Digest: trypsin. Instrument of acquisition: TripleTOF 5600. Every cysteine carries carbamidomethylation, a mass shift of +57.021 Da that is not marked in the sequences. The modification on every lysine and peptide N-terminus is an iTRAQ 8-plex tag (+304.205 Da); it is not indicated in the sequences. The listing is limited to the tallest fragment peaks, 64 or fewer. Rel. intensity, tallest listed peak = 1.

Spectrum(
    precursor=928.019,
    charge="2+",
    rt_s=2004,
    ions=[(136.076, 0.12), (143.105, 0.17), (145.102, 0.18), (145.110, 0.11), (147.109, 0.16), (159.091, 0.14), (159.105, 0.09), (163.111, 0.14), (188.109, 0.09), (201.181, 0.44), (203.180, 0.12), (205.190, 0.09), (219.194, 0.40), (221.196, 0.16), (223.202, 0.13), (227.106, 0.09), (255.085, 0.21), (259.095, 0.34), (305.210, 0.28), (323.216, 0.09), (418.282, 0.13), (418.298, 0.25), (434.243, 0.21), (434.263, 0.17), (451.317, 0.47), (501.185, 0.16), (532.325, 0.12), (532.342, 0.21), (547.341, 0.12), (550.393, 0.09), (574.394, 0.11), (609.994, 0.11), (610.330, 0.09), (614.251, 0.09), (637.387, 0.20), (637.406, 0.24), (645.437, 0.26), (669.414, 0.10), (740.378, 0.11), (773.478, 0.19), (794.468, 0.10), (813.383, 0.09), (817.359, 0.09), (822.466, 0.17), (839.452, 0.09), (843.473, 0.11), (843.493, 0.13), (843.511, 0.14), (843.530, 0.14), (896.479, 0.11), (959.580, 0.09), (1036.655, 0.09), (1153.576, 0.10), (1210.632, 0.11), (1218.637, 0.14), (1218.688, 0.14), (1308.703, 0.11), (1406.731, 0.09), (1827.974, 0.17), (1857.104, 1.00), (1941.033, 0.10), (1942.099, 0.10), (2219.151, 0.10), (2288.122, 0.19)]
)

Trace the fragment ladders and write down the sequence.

The neutral mass calculated from the precursor m/z 928.019 and charge 2+ is 1854.023 Da.

y series | from C-terminus | start H2O + H+ (19.018):
y1 451.317: +432.299 = K(+304.21)
y2 637.406: +186.089 = W
y4 839.452: +202.046 = a gap that could be D + S
y5 896.479: +57.027 = G
y7 1210.632: +314.153 = a gap that could be Q + W
End of the y ladder to MH+: 644.40 = a gap of unknown composition

b series | from N-terminus | start H+ (1.007):
b1 418.298: +417.291 = L/I with the terminal +304.21
b2 532.342: +114.044 = N
b4 773.478: +241.136 = a gap that could be L/I + Q
b 1218.637: +445.159 = a gap of unknown composition
From the last b ion to the whole peptide (MH+, less water): 618.38 = a gap that could be K(+304.21) + W

Given the precursor mass, the b ion at 532.342 and the y ion at 1210.632 break bonds that are 113.06 apart: L/I
Given the precursor mass, the b ion at 773.478 and the y ion at 1210.632 break bonds that are 128.07 apart: Q
Given the precursor mass, the b ion at 773.478 and the y ion at 896.479 break bonds that are 186.08 apart: W

Result: LNLQWG(202.046 Da)WK, incomplete where a mass is shown. Mass does not tell L from I, so L stands for either.

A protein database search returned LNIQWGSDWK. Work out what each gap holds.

Gap 202.046 -> SD (202.059)
Whole peptide: calculated 1854.025 Da, measured 1854.023.

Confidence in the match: very strong, 99%
Identified fragments: 159.091 is Imm-W, 418.298 is b1, 451.317 is y1, 532.342 is b2, 637.406 is y2, 773.478 is b4, 839.452 is y4, 896.479 is y5, 959.580 is b5, 1210.632 is y7, 1218.637 is b8